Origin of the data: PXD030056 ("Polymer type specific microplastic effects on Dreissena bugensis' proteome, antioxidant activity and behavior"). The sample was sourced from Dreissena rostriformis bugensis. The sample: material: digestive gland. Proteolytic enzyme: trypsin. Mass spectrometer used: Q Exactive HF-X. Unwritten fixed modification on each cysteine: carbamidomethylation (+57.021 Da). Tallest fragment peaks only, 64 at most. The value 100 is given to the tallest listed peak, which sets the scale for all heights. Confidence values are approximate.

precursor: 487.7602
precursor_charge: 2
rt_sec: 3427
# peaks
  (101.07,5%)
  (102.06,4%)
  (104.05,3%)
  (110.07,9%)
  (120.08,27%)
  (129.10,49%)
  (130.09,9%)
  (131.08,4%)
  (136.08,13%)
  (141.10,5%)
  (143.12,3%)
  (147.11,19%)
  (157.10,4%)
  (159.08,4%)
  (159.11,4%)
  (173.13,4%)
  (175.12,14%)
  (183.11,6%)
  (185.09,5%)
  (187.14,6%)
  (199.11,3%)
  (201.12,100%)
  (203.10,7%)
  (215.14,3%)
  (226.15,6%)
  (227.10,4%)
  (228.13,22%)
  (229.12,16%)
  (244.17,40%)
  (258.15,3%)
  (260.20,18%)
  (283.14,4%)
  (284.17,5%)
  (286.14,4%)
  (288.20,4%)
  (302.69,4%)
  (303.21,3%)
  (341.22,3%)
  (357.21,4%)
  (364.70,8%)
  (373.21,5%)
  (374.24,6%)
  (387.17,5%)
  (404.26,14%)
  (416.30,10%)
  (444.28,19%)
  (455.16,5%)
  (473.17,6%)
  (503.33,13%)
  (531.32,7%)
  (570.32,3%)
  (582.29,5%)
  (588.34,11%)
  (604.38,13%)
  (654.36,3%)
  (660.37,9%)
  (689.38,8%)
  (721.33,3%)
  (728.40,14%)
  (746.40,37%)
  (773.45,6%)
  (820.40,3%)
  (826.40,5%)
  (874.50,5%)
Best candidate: DLGTGSPSLK
Probability correct: 0.99
Could also be: n/a
Modified residues: none
Elemental formula: C41H71N11O16
Theoretical neutral mass: 973.5080 Da
Error: -2.2 ppm
Matched intensity: 51%
Bonds covered: 7 of 9
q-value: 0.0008
From protein: UspA domain-containing protein (DPMN_004546, A0A9D4MN04)
Location: 165-174
Measured neutral mass: 973.506 Da
Order taken from the database: D1-L2, P7-S8
Explained peaks: y1-H2O 129.10; y1-NH3 130.09; int. GT-CO 131.08; y1 147.11; int. SP-CO 157.10; int. GT 159.08; int. SP 185.09; a2 201.12; b2 229.12; a3 258.15; y2 260.20; b3 286.14; y8-H2O 2+ 364.70; y4 444.28; y5 531.32; y6-H2O 570.32; y6 588.34; y7 689.38; y8-H2O 728.40; y8 746.40